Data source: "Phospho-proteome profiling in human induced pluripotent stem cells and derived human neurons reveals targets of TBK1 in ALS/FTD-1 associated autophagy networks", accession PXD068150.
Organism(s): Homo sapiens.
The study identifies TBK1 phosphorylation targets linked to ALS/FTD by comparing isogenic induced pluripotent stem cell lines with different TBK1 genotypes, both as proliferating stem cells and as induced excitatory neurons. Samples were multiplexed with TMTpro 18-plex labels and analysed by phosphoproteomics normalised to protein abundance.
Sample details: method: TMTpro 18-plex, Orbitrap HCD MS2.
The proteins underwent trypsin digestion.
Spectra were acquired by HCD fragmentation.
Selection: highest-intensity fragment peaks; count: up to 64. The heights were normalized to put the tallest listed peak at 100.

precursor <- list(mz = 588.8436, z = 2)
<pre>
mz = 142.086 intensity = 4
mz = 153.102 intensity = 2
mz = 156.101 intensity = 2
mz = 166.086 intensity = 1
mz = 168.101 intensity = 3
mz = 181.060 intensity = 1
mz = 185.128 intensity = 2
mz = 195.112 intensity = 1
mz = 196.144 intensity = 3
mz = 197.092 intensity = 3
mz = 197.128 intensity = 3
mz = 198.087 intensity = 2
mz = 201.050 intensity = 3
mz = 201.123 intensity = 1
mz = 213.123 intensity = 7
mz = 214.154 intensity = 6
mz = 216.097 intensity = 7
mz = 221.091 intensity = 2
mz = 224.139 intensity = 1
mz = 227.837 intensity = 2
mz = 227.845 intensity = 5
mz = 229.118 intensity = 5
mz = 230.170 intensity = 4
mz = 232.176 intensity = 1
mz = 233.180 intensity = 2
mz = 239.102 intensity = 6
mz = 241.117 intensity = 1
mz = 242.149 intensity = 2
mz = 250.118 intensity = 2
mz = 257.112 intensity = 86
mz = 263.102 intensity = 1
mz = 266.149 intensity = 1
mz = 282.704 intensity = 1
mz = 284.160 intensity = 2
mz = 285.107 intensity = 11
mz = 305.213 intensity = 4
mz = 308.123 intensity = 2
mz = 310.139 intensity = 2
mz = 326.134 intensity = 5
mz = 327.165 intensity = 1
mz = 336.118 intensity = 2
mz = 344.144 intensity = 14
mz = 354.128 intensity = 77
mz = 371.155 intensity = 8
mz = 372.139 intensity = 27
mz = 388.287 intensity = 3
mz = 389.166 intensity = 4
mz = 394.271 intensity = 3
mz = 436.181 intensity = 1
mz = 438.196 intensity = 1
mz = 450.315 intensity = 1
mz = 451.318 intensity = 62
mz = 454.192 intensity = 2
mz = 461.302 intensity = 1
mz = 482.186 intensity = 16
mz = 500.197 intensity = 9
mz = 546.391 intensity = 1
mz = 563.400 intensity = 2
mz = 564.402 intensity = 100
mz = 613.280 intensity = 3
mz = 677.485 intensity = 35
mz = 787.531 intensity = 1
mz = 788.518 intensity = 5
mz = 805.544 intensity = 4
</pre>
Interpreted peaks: 564.402 (y2) | 354.128 (b3-18) | 451.318 (y1) | 677.485 (y3) | 372.139 (b3) | 482.186 (b5-18) | 344.144 (a3) | 500.197 (b5) | 788.518 (y5-17) | 805.544 (y5) | 305.213 (cleaved tag) | 613.280 (b6) | 242.149 (internal GAI) | 185.128 (internal AI) | 546.391 (y2-18)
Proposed sequence: [Acetyl]-AEEGAILK[TMTpro]
Probability: 0.95
Modifications: acetylation on the N-terminus and a TMTpro tag on K8 | Monoisotopic mass: 1175.6722 Da | Intensity explained: 61% | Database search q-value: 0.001 | Source protein: RUN and FYVE domain-containing protein 4 (RUFY4, Q6ZNE9) | Species: Homo sapiens | Precursor neutral mass: 1175.673 Da | Residues whose order the peaks leave open: A1-E3, G4-A5